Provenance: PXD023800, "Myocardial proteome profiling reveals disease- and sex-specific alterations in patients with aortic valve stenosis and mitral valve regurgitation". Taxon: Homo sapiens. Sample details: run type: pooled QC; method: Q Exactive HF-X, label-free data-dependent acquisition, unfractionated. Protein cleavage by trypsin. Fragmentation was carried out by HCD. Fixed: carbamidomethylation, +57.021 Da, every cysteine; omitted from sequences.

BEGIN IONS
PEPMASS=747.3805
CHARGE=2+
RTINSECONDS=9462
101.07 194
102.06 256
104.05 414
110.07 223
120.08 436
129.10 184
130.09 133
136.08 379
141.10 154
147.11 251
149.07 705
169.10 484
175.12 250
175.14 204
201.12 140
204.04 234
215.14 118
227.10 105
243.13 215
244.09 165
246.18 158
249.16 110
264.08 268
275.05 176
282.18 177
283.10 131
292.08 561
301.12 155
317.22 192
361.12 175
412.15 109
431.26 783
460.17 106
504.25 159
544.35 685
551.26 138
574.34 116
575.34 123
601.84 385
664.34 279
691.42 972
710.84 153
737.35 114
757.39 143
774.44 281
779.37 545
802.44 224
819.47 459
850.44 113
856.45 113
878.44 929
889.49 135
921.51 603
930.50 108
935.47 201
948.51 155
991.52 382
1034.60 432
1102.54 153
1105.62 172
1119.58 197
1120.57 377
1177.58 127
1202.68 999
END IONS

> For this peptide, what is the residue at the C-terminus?
It is lysine (K).

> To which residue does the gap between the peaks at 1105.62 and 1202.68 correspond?
The spacing of 97.06 matches proline (P), whose residue mass is 97.05.

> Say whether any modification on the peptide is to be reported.
No modifications to list.

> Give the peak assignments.
y1 +K	147.11
y5	575.34
y7 +AQ	774.44
y8 +F	921.51
y9 +I	1034.60
y10 +A	1105.62
y11 +P	1202.68
y11(2+)	601.84
b2 +MC	292.08
b4 +PA	460.17
y1-H2O	129.10
y1-NH3	130.09
a2	264.08
int(PAI)	282.18
imm. Q	101.07
imm. E	102.06
imm. M	104.05
imm. F	120.08

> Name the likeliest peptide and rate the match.
MCPAIFAQEVSLK
Assignment confidence: confident